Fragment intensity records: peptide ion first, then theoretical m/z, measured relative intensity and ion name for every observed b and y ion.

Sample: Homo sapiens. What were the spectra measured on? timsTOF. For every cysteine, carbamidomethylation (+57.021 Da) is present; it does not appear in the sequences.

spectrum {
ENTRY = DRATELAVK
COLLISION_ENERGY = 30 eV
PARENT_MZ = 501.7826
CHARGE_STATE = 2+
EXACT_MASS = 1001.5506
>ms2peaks
430.302 46 [y4]
444.220 44 [b4]
559.345 30 [y5]
573.263 58 [b5]
660.393 40 [y6]
686.347 100 [b6]
731.430 17 [y7]
757.384 66 [b7]
856.452 40 [b8]
}

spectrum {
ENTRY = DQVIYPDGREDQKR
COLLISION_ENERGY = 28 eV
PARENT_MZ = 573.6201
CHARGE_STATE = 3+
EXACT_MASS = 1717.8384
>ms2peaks
244.093 41 [b2]
303.214 68 [y2]
343.161 68 [b3]
431.272 51 [y3]
444.736 99 [y7^2+]
456.245 16 [b4]
550.776 53 [y9^2+]
632.307 39 [y10^2+]
688.849 100 [y11^2+]
738.384 64 [y12^2+]
888.465 36 [y7]
1100.544 33 [y9]
}

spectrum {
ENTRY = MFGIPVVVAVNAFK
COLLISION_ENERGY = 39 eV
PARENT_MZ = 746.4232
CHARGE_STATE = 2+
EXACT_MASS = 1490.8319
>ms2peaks
279.116 25 [b2]
336.138 100 [b3]
365.218 15 [y3]
449.222 43 [b4]
479.261 29 [y4]
546.274 22 [b5]
578.330 20 [y5]
649.367 16 [y6]
744.411 17 [b7]
748.435 41 [y7]
847.504 47 [y8]
946.572 8 [y9]
1043.625 57 [y10]
1156.709 26 [y11]
1213.730 8 [y12]
}

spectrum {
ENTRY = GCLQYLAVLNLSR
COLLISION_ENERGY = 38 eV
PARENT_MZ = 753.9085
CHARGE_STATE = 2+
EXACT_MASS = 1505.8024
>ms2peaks
331.143 76 [b3]
489.278 100 [y4]
602.362 45 [y5]
701.430 23 [y6]
772.468 69 [y7]
885.552 33 [y8]
1048.615 11 [y9]
1176.674 89 [y10]
}

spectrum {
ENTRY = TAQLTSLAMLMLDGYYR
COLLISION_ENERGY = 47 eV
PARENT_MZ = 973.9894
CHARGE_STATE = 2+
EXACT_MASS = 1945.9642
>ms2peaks
558.267 46 [y4]
673.294 65 [y5]
917.419 100 [y7]
917.476 19 [b9]
1161.543 42 [y9]
1232.580 91 [y10]
}

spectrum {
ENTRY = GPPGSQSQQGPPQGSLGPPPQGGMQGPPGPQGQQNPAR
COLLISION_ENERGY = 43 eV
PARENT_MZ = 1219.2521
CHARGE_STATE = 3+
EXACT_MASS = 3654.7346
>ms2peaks
623.818 67 [y12^2+]
652.329 100 [y13^2+]
713.369 47 [y6]
739.337 25 [b8]
770.390 6 [y7]
838.900 47 [y17^2+]
867.396 49 [b9]
924.417 53 [b10]
995.502 25 [y9]
1048.508 37 [y21^2+]
1077.019 44 [y22^2+]
1133.561 35 [y23^2+]
1246.581 43 [b13]
1246.629 33 [y12]
1303.650 25 [y13]
1366.670 31 [y28^2+]
1503.719 27 [b16]
1657.793 38 [b18]
}

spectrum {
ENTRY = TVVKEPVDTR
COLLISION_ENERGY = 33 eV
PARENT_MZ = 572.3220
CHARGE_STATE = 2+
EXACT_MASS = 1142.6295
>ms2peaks
201.123 50 [b2]
276.167 28 [y2]
391.194 75 [y3]
557.329 32 [b5]
587.315 100 [y5]
716.357 53 [y6]
844.452 59 [y7]
943.521 74 [y8]
1042.589 68 [y9]
}

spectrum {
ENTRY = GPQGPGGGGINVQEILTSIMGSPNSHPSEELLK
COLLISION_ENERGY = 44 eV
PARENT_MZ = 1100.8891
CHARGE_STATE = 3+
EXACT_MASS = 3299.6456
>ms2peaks
340.162 94 [b4]
494.236 97 [b6]
608.279 97 [b8]
625.822 86 [y11^2+]
697.849 63 [y13^2+]
778.384 100 [b10]
815.451 74 [y7]
952.510 83 [y8]
1091.557 44 [y20^2+]
1119.554 98 [b13]
1243.608 33 [b26^2+]
1250.638 78 [y11]
1474.765 12 [b16]
}

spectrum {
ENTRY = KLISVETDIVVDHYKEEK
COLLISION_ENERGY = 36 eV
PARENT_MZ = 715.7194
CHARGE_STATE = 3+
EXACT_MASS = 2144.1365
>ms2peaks
276.155 38 [y2]
355.270 48 [b3]
386.234 20 [b7^2+]
405.198 42 [y3]
417.211 40 [y6^2+]
442.302 23 [b4]
443.748 7 [b8^2+]
474.725 34 [y7^2+]
500.290 35 [b9^2+]
524.259 32 [y8^2+]
533.293 26 [y4]
541.371 56 [b5]
549.824 33 [b10^2+]
573.793 63 [y9^2+]
630.335 37 [y10^2+]
670.413 23 [b6]
687.849 30 [y11^2+]
696.356 20 [y5]
725.401 21 [b13^2+]
738.372 35 [y12^2+]
771.461 59 [b7]
802.894 34 [y13^2+]
833.415 75 [y6]
852.428 46 [y14^2+]
886.488 39 [b8]
895.944 69 [y15^2+]
935.501 47 [b16^2+]
948.442 20 [y7]
952.486 100 [y16^2+]
999.572 78 [b9]
1000.023 26 [b17^2+]
1009.028 17 [y17^2+]
1047.510 71 [y8]
1098.641 33 [b10]
1146.579 21 [y9]
1259.663 24 [y10]
1312.736 13 [b12]
1374.690 17 [y11]
1475.738 21 [y12]
1604.780 8 [y13]
}

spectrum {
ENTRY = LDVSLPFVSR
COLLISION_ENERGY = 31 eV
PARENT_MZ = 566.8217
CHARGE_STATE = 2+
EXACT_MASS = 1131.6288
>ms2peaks
229.118 12 [b2]
328.187 13 [b3]
361.219 14 [y3]
415.219 22 [b4]
508.288 10 [y4]
528.303 13 [b5]
605.341 100 [y5]
718.425 9 [y6]
805.457 46 [y7]
904.525 8 [y8]
1019.552 7 [y9]
}